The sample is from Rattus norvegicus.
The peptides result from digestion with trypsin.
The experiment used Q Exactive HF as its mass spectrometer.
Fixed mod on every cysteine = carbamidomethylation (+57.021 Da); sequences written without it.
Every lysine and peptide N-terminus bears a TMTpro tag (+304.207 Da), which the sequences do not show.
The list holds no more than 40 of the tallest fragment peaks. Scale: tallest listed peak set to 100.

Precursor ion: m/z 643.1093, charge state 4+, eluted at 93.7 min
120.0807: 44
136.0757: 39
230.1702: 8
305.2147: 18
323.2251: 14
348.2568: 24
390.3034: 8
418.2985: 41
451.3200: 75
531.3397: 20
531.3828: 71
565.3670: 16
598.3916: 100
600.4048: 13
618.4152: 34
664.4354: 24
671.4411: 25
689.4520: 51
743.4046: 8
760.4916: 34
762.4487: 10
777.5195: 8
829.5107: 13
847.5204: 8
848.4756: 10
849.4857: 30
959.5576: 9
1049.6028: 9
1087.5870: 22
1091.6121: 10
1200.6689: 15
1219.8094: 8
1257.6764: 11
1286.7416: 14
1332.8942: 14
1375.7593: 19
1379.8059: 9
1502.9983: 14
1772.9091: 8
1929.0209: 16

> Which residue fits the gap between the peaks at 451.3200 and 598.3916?
Peak-to-peak difference 147.0716; matches phenylalanine (F), residue mass 147.0684.

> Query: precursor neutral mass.
Taking the proton mass 1.00728 off the m/z and then multiplying by 4 gives 2568.408 Da.

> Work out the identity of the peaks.
451.32: y1+
598.39: y2+
418.30: b1+
531.38: b2+
618.42: b3+
689.45: b4+
760.49: b5+
847.52: b6+
600.40: b3-H2O+
671.44: b4-H2O+
829.51: b6-H2O+
1257.68: b11-H2O+
390.30: a1+
120.08: F immonium
136.08: Y immonium
305.21: tag ion

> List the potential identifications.
1. IISAASEGGANVFTVSYFK (prob. 99%)